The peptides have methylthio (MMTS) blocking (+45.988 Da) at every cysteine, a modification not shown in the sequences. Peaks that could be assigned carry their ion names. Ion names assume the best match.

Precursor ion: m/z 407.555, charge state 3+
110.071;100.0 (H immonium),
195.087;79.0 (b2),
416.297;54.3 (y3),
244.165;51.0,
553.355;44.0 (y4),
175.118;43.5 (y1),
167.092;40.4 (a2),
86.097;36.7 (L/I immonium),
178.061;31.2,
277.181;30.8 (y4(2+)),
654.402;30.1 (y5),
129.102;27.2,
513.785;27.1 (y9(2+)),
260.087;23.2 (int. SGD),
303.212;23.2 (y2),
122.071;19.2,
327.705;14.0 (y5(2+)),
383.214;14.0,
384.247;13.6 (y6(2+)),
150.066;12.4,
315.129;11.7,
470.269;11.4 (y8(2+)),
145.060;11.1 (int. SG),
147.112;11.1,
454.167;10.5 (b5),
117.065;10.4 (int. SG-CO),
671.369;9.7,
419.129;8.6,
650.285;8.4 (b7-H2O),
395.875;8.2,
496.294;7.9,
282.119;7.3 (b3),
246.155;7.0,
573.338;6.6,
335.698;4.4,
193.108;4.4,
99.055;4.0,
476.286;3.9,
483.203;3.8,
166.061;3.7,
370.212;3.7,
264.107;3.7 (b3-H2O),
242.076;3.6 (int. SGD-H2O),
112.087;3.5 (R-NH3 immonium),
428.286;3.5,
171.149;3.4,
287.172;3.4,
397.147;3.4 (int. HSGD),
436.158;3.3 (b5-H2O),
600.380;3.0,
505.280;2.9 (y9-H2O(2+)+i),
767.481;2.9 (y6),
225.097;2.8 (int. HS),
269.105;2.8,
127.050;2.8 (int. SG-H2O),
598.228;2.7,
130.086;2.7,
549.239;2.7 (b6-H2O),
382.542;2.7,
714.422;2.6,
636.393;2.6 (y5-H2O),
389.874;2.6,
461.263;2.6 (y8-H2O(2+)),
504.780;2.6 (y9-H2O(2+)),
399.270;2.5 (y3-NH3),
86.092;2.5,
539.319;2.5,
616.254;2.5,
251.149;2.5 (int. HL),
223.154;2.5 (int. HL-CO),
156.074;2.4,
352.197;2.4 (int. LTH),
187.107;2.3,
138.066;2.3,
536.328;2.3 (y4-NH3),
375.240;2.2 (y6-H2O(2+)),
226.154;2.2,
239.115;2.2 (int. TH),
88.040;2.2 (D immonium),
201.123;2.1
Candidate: GHSGDLTHLKR
Confidence in the match: 99%
Modified residues: none
Chemical formula: C51H85N19O16
Monoisotopic mass: 1219.6422 Da
Intensity explained: 69%
Bonds covered: 8 of 10
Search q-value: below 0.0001
Order not fixed by the main ion series: G1-H2, G4-D5

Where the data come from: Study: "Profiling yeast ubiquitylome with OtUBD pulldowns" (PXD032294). Material from Saccharomyces cerevisiae was analysed. Yeast grown in YPD to mid-log phase and lysed by cryogrinding with NEM. Lysate was native or urea-denatured, then pulled down with OtUBD or control resin and eluted with glycine pH 2.5. Proteins were MMTS-alkylated, trypsin-digested and analysed by LC-MS/MS on a Q Exactive. Experimental condition: material: whole cell lysate, affinity pulldown eluate; medium: YPD; time: mid-exponential phase. Digestion of the proteins employed trypsin. Mass spectrometer used: Q Exactive.